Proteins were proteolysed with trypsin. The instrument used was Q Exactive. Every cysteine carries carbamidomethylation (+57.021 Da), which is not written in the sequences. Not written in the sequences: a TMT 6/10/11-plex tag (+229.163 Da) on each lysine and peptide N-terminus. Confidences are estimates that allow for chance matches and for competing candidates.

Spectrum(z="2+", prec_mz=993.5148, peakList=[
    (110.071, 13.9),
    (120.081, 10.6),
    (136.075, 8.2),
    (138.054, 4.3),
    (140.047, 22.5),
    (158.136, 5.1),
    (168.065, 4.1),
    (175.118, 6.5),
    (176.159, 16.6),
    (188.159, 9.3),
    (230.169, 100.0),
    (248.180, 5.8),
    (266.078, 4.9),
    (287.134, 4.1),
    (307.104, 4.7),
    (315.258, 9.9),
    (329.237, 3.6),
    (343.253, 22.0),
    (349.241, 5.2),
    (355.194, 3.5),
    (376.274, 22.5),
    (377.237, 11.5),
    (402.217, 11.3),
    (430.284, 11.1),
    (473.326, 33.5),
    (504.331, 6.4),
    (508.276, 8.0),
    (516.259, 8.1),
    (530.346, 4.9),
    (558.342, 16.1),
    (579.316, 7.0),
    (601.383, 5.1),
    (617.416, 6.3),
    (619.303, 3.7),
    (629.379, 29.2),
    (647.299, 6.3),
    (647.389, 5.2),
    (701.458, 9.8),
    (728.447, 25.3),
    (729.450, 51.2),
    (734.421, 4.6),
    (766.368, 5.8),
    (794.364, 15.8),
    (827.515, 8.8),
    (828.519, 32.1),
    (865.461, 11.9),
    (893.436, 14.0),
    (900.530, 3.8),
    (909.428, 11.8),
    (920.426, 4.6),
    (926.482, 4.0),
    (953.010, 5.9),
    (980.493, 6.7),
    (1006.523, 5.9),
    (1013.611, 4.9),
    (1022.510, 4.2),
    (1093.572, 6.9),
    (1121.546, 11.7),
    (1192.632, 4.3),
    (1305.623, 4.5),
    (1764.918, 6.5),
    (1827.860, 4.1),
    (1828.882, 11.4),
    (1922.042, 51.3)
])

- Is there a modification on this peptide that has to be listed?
  None to report.

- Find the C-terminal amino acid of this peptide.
  Lysine, i.e. K.

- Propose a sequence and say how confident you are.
  GDNMFVIDMSSSPK - fairly confident

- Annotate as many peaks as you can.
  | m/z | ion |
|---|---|
| 120.081 | F immonium |
| 230.169 | intact tag |
| 376.274 | y1 |
| 402.217 | b2 |
| 473.326 | y2 |
| 516.259 | b3 |
| 619.303 | a4 |
| 629.379 | y4-18 |
| 647.299 | b4 |
| 647.389 | y4 |
| 734.421 | y5 |
| 766.368 | a5 |
| 794.364 | b5 |
| 865.461 | y6 |
| 893.436 | b6 |
| 980.493 | y7 |
| 1006.523 | b7 |
| 1093.572 | y8 |
| 1121.546 | b8 |
| 1192.632 | y9 |